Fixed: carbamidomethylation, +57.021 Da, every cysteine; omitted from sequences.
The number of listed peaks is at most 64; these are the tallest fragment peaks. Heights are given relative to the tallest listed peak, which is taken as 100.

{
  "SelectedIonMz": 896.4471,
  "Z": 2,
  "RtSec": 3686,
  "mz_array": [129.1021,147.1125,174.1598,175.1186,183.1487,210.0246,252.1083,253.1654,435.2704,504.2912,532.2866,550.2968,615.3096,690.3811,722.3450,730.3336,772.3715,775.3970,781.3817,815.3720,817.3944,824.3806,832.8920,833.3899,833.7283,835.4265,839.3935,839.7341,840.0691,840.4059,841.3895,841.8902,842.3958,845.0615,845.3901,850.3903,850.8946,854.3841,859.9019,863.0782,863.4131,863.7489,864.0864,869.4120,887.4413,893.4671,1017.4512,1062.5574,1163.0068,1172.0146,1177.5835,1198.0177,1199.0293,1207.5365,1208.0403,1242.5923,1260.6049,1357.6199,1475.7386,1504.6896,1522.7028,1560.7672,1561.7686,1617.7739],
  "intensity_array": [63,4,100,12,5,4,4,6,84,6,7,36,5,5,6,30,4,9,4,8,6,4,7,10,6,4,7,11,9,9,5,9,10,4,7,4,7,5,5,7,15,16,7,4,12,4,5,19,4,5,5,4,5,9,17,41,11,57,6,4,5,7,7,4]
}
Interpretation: IRESEDNILGDN[+0.9840]FLR
Confidence: 0.99
Other possibilities: none close
Modified residues: deamidation on N12
Molecular formula: C76H122N22O28
Source protein: Secreted aspartic protease 5 (SAP5, P43094)
Measured neutral mass: 1790.880 Da
Fragment matches:
  175.1186 y1
  435.2704 y3
  550.2968 y4
  722.3450 y6
  835.4265 y7
  1062.5574 y9
  1177.5835 y10
  1522.7028 y13
  615.3096 b5
  730.3336 b6
  1242.5923 b11
  1357.6199 b12
  1504.6896 b13
  1617.7739 b14
  532.2866 y4-H2O
  253.1654 b2-NH3
  887.4413 prec-H2O^2+

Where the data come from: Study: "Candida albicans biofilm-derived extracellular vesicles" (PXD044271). Sample: Candida albicans. Cleaved with trypsin. Run on Q Exactive HF.